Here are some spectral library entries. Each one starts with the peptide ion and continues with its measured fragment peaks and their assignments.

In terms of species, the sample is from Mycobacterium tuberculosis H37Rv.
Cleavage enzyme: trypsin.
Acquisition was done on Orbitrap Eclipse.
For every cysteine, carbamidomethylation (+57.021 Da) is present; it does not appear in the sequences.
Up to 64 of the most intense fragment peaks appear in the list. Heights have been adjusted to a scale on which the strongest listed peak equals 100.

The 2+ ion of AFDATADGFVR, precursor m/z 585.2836
[120.081,51] "imm F"
[129.102,7]
[143.118,13]
[159.076,4] "int(DA-CO)"
[171.113,12]
[173.092,3] "int(AT)"
[175.119,13] "y1+"
[181.658,3]
[185.165,13]
[187.071,3] "int(DA)"
[191.118,78] "a2+"
[213.160,5]
[217.096,2]
[219.113,23] "b2+"
[226.119,3]
[235.108,3] "int(FD-CO)"
[239.176,4]
[257.161,2] "y2-NH3+"
[263.103,19] "int(FD)"
[270.109,5] "int(DAT-H2O)"
[274.189,3] "y2+"
[284.198,13]
[288.120,3] "int(DAT)"
[328.188,4]
[334.141,45] "b3+"
[334.185,2]
[341.147,4]
[377.183,2] "a4+"
[405.177,4] "b4+"
[409.712,3] "y8-H2O++"
[443.193,2]
[457.254,12]
[467.228,4] "y9-H2O++"
[478.278,47] "y4+"
[488.213,2] "b5-H2O+"
[540.777,5]
[554.759,2]
[558.300,11]
[559.311,3]
[576.277,3] "precursor-H2O++"
[579.929,3]
[593.306,23] "y5+"
[664.343,48] "y6+"
[671.385,14]
[712.438,2]
[713.449,3]
[747.364,3]
[765.390,66] "y7+"
[786.412,41]
[818.417,5] "y8-H2O+"
[836.427,53] "y8+"
[836.608,3]
[885.480,21]
[887.473,2]
[920.520,2]
[921.523,4]
[933.442,13] "y9-H2O+"
[939.542,4]
[951.230,3]
[951.453,100] "y9+"
[956.505,4]
[985.497,2]
[998.565,9]
[1052.616,6]
Confidence: 0.99